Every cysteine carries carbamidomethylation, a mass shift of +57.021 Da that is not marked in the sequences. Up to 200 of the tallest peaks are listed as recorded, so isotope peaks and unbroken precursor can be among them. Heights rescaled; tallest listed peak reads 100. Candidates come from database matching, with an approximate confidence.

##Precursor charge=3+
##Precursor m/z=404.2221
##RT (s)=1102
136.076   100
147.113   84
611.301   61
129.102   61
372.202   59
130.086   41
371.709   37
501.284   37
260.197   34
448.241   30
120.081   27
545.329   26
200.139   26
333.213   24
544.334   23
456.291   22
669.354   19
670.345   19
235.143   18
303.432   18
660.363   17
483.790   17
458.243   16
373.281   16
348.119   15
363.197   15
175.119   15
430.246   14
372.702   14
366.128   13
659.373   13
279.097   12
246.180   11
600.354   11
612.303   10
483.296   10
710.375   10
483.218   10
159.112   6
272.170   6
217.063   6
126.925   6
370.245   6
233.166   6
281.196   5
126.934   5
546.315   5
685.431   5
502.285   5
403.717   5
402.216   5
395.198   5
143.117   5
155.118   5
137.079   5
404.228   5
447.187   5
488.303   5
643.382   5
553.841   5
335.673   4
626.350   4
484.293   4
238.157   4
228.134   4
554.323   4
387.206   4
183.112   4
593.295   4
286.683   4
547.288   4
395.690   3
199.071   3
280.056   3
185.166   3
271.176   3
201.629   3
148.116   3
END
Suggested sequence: AKVMAVYDSVK (confidence 99%)
Mods: none
Calculated monoisotopic mass: 1209.6427 Da
Mass error: +1.4 ppm
Intensity explained: 49%
Cleavages seen: 8 of 10
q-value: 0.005
Residues the ladder does not order: A1-K2, V3-M4
Peak identities: 129.102: y1-18; 130.086: y1-17; 136.076: immonium Y; 137.079: immonium Y+i; 147.113: y1; 148.116: y1+i; 183.112: b2-17; 200.139: b2; 246.180: y2; 279.097: int(YD); 281.196: b3-18; 333.213: y3; 348.119: int(YDS-18); 366.128: int(YDS); 430.246: b4; 448.241: y4; 501.284: b5; 502.285: b5+i; 593.295: y5-18; 600.354: b6; 611.301: y5; 612.303: y5+i; 710.375: y6

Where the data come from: The peptides result from digestion with trypsin. Peptide fragmentation: HCD.